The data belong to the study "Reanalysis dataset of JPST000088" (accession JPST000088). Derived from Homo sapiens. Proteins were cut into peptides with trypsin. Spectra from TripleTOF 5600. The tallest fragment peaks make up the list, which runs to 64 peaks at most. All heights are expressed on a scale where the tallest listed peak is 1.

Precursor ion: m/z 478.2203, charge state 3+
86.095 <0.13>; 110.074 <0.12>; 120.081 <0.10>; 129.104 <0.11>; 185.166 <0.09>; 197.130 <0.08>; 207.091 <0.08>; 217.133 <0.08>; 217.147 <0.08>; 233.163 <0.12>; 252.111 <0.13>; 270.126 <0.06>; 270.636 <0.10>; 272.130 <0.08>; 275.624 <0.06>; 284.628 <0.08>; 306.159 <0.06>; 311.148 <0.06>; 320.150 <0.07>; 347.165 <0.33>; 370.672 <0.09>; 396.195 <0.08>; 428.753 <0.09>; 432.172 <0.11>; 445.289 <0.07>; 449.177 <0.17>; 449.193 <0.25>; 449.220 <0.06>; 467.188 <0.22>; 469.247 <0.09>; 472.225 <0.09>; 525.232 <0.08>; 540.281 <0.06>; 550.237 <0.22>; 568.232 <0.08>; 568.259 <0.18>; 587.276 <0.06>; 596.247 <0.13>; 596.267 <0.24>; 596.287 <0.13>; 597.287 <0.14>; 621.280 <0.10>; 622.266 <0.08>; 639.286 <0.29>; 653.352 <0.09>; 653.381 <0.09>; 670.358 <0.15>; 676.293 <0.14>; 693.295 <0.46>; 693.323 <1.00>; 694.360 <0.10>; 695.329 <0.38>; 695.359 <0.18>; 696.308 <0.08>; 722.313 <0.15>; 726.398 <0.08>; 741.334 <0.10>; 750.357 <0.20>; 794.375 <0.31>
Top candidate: HNTNTATPFC(+57.02)NR
Confidence in the match: very strong, 99%
Modifications: carbamidomethylation on C10 | Elemental formula: C58H89N21O20S | Error: +5.4 ppm | Explained intensity: 50% | Cleavages seen: 6 of 11 | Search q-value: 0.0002 | Protein: EH domain-binding protein 1 (EHBP1, Q8NDI1) | Organism: Homo sapiens | Measured neutral mass: 1431.639 Da | Stretches of unproven order: H1-N2, T3-T5, C10-R12
Peaks accounted for:
immonium H 110.074
immonium F 120.081
b2 252.111
y2-NH3 272.130
b5-H2O^2 275.624
b5^2 284.628
b6-H2O^2 311.148
b6^2 320.150
y5^2 347.165
b7^2 370.672
y3-NH3 432.172
y3 449.193
precursor-H2O^3 472.225
b5-H2O 550.237
b5 568.259
y4 596.267
b6-H2O 621.280
b6-NH3 622.266
b6 639.286
y5-NH3 676.293
y5 693.323
b7-H2O 722.313
y6 794.375